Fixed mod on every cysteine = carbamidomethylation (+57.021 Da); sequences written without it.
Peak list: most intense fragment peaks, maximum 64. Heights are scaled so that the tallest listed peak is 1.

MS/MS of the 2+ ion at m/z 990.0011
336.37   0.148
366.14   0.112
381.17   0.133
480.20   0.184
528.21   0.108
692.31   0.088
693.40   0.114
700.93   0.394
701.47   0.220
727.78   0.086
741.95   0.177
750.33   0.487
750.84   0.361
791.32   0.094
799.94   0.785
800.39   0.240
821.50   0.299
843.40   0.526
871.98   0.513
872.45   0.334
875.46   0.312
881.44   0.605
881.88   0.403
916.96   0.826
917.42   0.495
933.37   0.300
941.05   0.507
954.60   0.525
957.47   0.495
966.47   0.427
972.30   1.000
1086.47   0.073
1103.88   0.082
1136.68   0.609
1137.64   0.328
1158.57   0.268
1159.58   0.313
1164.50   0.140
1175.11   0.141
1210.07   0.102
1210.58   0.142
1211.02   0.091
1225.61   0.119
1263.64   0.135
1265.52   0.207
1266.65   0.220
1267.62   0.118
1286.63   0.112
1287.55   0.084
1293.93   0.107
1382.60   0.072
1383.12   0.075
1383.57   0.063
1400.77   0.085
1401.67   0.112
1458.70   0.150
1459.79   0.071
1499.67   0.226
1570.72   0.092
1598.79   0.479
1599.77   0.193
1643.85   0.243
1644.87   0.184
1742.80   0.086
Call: VHVGQGQDGVSSINVVYAK, carrying a sodium ion in place of a proton (+21.982 Da) at an undetermined site
How sure: high
Taxon: Arabidopsis thaliana
Fragment assignments:
- y(3) +YAK, 381.17
- y(4) +V, 480.20
- y(6) +NV, 693.40
- y(11), 1136.68
- y(13) +QD(+21.98), 1401.67
- y(13)^2, 701.47
- y(14) +G, 1458.70
- y(16) +GQ, 1643.85
- y(17) +V, 1742.80
- y(17)^2, 871.98
- b(3) +VHV, 336.37
- b(8), 843.40
- b(11) +GVS, 1086.47
- b(13) +SI, 1286.63
- b(14) +N, 1400.77
- b(14)^2, 700.93
- b(15) +V, 1499.67
- b(15)^2, 750.33
- b(16) +V, 1598.79
- b(16)^2, 799.94
- b(17)^2 +Y, 881.44
- b(18)^2 +A, 916.96
- b(14)-H2O, 1382.60
- y(11)+i, 1137.64
- b(13)+i, 1287.55
- y(14)+i, 1459.79
- b(16)+i, 1599.77
- y(16)+i, 1644.87

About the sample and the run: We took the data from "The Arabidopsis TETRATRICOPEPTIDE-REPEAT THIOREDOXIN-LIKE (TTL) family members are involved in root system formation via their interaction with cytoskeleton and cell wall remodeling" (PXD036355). Derived from Arabidopsis thaliana. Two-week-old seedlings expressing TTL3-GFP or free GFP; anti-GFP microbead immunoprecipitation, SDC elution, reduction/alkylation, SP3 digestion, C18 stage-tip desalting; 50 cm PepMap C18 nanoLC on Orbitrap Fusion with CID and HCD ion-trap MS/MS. The sample: material: seedlings (2-week-old); extract: anti-GFP immunoprecipitate. Protein cleavage by trypsin. Source instrument: Orbitrap Fusion. The fragment scans are low resolution (about ±0.5 m/z).